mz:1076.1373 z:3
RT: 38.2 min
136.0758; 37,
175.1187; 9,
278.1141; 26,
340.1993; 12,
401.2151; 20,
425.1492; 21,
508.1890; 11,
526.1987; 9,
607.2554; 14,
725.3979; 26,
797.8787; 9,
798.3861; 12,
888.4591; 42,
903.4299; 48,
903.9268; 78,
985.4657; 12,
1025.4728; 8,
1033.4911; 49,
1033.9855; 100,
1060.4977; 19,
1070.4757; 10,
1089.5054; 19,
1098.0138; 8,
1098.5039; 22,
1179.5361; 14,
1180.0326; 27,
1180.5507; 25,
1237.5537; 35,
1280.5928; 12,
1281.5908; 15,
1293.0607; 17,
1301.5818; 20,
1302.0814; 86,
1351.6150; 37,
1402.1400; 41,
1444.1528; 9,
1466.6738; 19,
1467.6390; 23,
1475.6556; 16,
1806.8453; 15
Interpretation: YNM[Oxidation]TVEDYEPYPNKGEGYGDYPNLPER (99%)
Chemical formula: C143H200N34O50S
Precursor neutral mass: 3225.390 Da
Residues the ladder does not order: Y1-N2, E6-D7, P10-Y11, P12-N13, G15-E16, G17-Y18, G19-D20, P22-L24, P25-E26
Peak labels: {"175.1187": "y1 +R", "401.2151": "y3 +PE", "725.3979": "y6 +PNL", "888.4591": "y7 +Y", "1060.4977": "y9 +GD", "1280.5928": "y11 +GY", "1466.6738": "y13 +GE", "797.8787": "y14++ +K", "903.4299": "y16++ +PN", "1033.4911": "y18++ +PY", "1098.0138": "y19++ +E", "1179.5361": "y20++ +Y", "1301.5818": "y22++ +ED", "278.1141": "b2 +YN", "425.1492": "b3 +M[Oxidation]", "526.1987": "b4 +T", "985.4657": "y8-H2O", "1089.5054": "y19-NH3++", "1293.0607": "y22-NH3++", "508.1890": "b4-H2O", "607.2554": "b5-H2O", "1070.4757": "prec-NH3+++", "340.1993": "internal PNK", "136.0758": "imm. Y", "798.3861": "y14++ iso1", "903.9268": "y16++ iso1", "1033.9855": "y18++ iso1", "1180.0326": "y20++ iso1", "1281.5908": "y11 iso1"}

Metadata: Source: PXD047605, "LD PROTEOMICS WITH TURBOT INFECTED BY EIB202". This sample is of Scophthalmus maximus origin. Experimental condition: material: liver lipid droplets; time: 48 hours post-injection; treatment: PBS injection (control). The peptides come from proteins digested with trypsin. Measured on Q Exactive HF (HCD).